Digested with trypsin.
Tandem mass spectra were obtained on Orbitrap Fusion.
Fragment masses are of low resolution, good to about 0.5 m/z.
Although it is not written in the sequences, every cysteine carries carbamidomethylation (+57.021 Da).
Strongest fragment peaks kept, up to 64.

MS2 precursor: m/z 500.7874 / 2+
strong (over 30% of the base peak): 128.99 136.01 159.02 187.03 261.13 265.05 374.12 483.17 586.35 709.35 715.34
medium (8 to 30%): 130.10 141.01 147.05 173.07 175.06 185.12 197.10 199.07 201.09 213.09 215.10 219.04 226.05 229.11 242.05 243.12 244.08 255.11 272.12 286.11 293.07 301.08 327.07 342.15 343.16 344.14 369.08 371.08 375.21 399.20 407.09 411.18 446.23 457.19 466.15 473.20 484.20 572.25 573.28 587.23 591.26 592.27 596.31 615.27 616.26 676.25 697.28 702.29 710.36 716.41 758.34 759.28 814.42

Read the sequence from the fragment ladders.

Given a precursor m/z of 500.7874 and a charge of 2+, the neutral mass equals 999.560 Da.

y series, read from the C-terminus, starting from water plus a proton (19.018):
y1 147.05: +128.03 = K/Q
y2 261.13: +114.08 = N
y3 374.12: +112.99 = L/I
y4 473.20: +99.08 = V
y5 586.35: +113.15 = L/I
y6 715.34: +128.99 = E
y7 814.42: +99.08 = V
Last y ion to MH+: 186.15 = perhaps W, or A + D, or E + G, or S + V (order unknown)

Start at 1.007 (a proton) and follow the b series from the N-terminus:
b? 187.03: +186.02 = perhaps W, or A + D, or E + G, or S + V (order unknown)
b? 286.11: +99.08 = V

These steps get as far as {186.02}VELVLN(K/Q), leaving the gaps open. I and L are not distinguished.

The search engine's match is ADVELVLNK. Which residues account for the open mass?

AD accounts for the 186.02 gap (calc. 186.064).
Whole peptide: calculated 999.560 Da, measured 999.560.

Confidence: very high, 99%
Ions assigned:
y5 586.35
y6 715.34
y3 374.12
b2 187.03
a2 159.02
y1-H2O 128.99
y2 261.13
y4 473.20
y1 147.05
y2-NH3 244.08
y6 iso1 716.41
y2-H2O 243.12
y3 iso1 375.21
y7 814.42
b3 286.11